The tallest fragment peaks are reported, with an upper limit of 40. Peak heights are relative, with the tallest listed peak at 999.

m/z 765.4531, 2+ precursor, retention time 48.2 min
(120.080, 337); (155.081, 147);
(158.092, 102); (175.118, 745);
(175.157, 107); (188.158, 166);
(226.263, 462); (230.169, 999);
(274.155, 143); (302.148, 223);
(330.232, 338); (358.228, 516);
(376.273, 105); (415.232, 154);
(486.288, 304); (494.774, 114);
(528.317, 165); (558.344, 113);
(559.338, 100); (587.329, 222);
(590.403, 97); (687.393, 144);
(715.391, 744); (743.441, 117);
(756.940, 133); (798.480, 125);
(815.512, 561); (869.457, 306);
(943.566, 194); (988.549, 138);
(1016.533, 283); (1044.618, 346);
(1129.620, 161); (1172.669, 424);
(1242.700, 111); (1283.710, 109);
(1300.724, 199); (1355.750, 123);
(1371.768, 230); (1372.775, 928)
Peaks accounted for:
- y1 +R, 175.118
- y7, 815.512
- y8 +Q, 943.566
- y9 +T, 1044.618
- y10 +Q, 1172.669
- b1 +[+229.1629]-Q, 358.228
- b2 +Q, 486.288
- b3 +T, 587.329
- b4 +Q, 715.391
- b6 +PG, 869.457
- b7 +F, 1016.533
- b8 +I, 1129.620
- b9 +L, 1242.700
- y1-NH3, 158.092
- y7-NH3, 798.480
- a1, 330.232
- a3, 559.338
- a4, 687.393
- precursor-NH3++, 756.940
- internal PG, 155.081
- internal PGF, 302.148
- internal PGFI, 415.232
- internal PGFIL, 528.317
- imm F, 120.080
- cleaved tag, 230.169
Best hit: [+229.1629]-QQTQPGFILLR
How sure: near certain
Other contenders: none found
PTMs: a TMT 6/10/11-plex tag on the N-terminus
Elemental formula: C67[13C]4H117N18[15N]O18
Calculated mass: 1528.8929 Da
Intensity explained: 71%
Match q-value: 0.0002
Protein: Telomere length regulation protein TEL2 homolog (TELO2, Q9Y4R8)
Residues: 143-153
Measured neutral mass: 1528.892 Da
Order not shown by the fragments: P5-G6

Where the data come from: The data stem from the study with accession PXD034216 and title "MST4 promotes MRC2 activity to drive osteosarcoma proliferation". The sample derives from Homo sapiens. Recorded for this sample: strain: SaOS-2; material: osteosarcoma cells; tmt mix: MST4 overexpression and empty vector control, three replicates each. The protease used was trypsin. Which instrument and fragmentation? Orbitrap Fusion and HCD.